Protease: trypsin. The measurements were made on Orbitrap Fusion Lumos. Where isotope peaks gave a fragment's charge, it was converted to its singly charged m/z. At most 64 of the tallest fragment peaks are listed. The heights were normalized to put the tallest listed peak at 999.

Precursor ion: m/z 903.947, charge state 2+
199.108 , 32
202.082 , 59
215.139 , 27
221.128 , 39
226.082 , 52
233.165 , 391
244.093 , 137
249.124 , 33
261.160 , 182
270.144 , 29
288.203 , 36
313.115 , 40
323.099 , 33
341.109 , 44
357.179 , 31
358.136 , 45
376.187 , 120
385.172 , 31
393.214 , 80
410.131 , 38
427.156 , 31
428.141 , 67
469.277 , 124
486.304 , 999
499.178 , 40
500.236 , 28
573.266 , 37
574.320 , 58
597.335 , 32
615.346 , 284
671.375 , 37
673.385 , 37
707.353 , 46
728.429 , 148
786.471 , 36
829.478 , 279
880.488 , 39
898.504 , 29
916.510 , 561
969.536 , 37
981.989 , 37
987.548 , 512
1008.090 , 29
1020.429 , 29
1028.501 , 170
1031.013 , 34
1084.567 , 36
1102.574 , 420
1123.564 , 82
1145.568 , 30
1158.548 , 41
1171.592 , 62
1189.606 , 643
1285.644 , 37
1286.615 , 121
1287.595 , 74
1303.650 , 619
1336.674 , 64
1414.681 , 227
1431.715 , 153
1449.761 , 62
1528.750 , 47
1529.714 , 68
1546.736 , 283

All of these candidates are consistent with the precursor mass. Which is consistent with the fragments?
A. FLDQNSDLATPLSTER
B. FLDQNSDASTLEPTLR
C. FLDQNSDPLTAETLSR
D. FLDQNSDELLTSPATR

Candidate B: FLDQNSDASTLEPTLR.

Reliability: 0.99
Peak identities:
int(PT): 199.108
int(NS): 202.082
int(TL): 215.139
a2: 233.165
int(DQ): 244.093
b2: 261.160
y2: 288.203
int(LDQ): 357.179
int(DQN): 358.136
b3: 376.187
y4-NH3: 469.277
y4: 486.304
y5-H2O: 597.335
y5: 615.346
y13-H2O 2+: 707.353
y6: 728.429
y7: 829.478
y8-H2O: 898.504
y8: 916.510
y9-H2O: 969.536
y9: 987.548
y10-H2O: 1084.567
y10: 1102.574
y11-H2O: 1171.592
y11: 1189.606
y12-H2O: 1285.644
y12-NH3: 1286.615
y12: 1303.650
y13-NH3: 1414.681
y13: 1431.715
y14-NH3: 1529.714
y14: 1546.736